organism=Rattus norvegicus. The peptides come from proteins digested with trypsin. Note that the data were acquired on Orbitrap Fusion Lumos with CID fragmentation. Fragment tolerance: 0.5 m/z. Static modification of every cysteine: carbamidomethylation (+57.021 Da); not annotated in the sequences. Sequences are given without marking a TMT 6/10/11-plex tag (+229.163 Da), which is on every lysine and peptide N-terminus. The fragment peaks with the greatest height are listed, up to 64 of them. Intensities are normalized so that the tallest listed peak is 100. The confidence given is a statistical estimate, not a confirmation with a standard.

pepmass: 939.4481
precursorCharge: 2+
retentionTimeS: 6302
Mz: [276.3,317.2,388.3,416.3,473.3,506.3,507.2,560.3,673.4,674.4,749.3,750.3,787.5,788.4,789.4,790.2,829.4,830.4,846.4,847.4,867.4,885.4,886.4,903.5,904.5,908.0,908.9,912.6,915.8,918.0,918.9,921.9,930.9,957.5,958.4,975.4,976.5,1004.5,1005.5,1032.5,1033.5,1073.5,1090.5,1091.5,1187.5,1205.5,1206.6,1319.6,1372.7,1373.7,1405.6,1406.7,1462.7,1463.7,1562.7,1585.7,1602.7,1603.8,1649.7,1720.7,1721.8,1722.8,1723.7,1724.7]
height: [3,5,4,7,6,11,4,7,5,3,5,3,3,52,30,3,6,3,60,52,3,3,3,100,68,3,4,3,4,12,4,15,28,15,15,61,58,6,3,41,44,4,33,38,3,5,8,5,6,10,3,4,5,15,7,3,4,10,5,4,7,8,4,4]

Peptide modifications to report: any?
No, none to report.

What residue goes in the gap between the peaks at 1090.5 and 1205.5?
The residue matching the gap of 115.0 is aspartate (D), residue mass 115.0.

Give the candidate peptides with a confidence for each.
SVGSLDDEPGGETETR (high, 99%)

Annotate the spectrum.
276.3 (y2), 506.3 (y4), 749.3 (y7), 846.4 (y8), 975.4 (y9), 1090.5 (y10), 1205.5 (y11), 1405.6 (y13), 1462.7 (y14), 317.2 (b1), 416.3 (b2), 473.3 (b3), 560.3 (b4), 673.4 (b5), 788.4 (b6), 903.5 (b7), 1032.5 (b8), 1372.7 (b12), 1602.7 (b14), 829.4 (y8-NH3), 957.5 (y9-H2O), 958.4 (y9-NH3), 1073.5 (y10-NH3), 1187.5 (y11-H2O), 885.4 (b7-H2O), 886.4 (b7-NH3), 1585.7 (b14-NH3), 1004.5 (a8), 507.2 (y4 iso1), 789.4 (b6 iso1), 830.4 (y8-NH3 iso1), 904.5 (b7 iso1)

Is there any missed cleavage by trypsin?
Count: 0.

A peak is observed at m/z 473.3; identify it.
m/z 473.3 corresponds to b3, i.e. the first 3 residues (SVG), charge 1+.

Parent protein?
Elongation factor Ts, mitochondrial (Tsfm, Q9QYU2), residues 266 to 281.